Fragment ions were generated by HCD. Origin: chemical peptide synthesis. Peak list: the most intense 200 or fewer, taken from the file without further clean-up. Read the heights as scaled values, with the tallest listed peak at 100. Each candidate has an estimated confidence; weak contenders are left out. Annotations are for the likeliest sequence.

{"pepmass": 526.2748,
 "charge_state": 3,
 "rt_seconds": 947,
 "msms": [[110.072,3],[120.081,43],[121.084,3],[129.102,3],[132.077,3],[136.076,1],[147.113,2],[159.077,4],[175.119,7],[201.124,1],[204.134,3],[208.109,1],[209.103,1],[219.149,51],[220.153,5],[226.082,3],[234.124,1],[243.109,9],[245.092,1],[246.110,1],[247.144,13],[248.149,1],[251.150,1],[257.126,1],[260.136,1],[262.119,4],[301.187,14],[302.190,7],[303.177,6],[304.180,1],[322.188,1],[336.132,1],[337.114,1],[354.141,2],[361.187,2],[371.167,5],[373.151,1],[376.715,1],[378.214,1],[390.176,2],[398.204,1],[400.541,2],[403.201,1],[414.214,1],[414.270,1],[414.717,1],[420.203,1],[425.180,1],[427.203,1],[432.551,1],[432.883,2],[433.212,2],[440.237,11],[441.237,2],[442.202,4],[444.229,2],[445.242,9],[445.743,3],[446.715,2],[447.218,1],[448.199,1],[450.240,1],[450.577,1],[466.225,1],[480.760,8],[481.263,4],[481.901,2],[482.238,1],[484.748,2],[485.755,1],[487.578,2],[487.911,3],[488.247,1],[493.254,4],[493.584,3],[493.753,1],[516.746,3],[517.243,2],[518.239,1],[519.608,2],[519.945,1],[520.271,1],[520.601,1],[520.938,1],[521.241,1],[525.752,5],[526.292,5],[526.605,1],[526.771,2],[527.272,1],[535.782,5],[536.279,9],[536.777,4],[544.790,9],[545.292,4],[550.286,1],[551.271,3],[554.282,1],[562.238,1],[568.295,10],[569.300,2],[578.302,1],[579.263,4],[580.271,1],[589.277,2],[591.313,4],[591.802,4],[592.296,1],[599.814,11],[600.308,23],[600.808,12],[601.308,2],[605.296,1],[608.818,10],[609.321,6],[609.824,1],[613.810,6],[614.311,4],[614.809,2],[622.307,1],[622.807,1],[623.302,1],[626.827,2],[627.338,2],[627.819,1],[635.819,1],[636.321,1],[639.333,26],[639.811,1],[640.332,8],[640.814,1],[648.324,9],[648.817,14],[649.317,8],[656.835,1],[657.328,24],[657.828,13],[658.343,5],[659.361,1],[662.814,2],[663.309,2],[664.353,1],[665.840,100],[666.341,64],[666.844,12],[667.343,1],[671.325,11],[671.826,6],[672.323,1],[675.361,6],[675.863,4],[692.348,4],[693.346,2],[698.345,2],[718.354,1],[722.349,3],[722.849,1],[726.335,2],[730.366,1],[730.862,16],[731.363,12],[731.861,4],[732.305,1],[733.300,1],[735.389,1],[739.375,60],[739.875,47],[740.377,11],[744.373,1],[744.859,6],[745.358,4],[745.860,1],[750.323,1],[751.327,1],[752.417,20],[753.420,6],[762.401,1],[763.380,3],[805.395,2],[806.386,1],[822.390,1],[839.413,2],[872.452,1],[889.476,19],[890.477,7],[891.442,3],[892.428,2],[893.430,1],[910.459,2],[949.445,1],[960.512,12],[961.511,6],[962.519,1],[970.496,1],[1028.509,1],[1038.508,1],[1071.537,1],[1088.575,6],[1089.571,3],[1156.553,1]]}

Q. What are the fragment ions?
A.
imm H	110.07
imm F	120.08
imm F M+1	121.08
y1	175.12
internal AH	209.10
a2	219.15
a2 M+1	220.15
internal FN-CO	234.12
internal NQ	243.11
b2	247.14
b2 M+1	248.15
internal HL	251.15
internal QQ	257.13
internal FN	262.12
y2	303.18
y2 M+1	304.18
internal AHL	322.19
b3	361.19
internal NQQ	371.17
y6^2	376.72
internal FNQ	390.18
y3	440.24
y3 M+1	441.24
internal NQQA	442.20
y11^3	444.23
y7^2	445.24
y7^2 M+1	445.74
y8^2	480.76
y8^2 M+1	481.26
y12^3	493.25
y12^3 M+1	493.58
internal FNQQ	518.24
precursor-H2O^3	520.27
precursor-NH3^3	520.60
precursor-NH3^3 M+1	520.94
y9-NH3^2	536.28
y9-NH3^2 M+1	536.78
y9^2	544.79
y9^2 M+1	545.29
y4-H2O	550.29
y4-NH3	551.27
y4	568.30
y4 M+1	569.30
y10-NH3^2	600.31
y10-NH3^2 M+1	600.81
y10-NH3^2 M+2	601.31
y10^2	608.82
y10^2 M+1	609.32
y10^2 M+2	609.82
y5-NH3	622.31
y5	639.33
y5 M+1	640.33
y11-NH3^2	657.33
y11-NH3^2 M+1	657.83
y11^2	665.84
y11^2 M+1	666.34
y11^2 M+2	666.84
y11^2 M+3	667.34
y12-NH3^2	730.86
y12-NH3^2 M+1	731.36
y12-NH3^2 M+2	731.86
y6-NH3	735.39
y12^2	739.38
y12^2 M+1	739.88
y12^2 M+2	740.38
y6	752.42
y6 M+1	753.42
y7-NH3	872.45
y7	889.48
y7 M+1	890.48
y8	960.51
y8 M+1	961.51
y8 M+2	962.52
y9-NH3	1071.54
y9	1088.58
y9 M+1	1089.57

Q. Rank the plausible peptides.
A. VFNQQAHLAQHQR
Posterior probability: 99%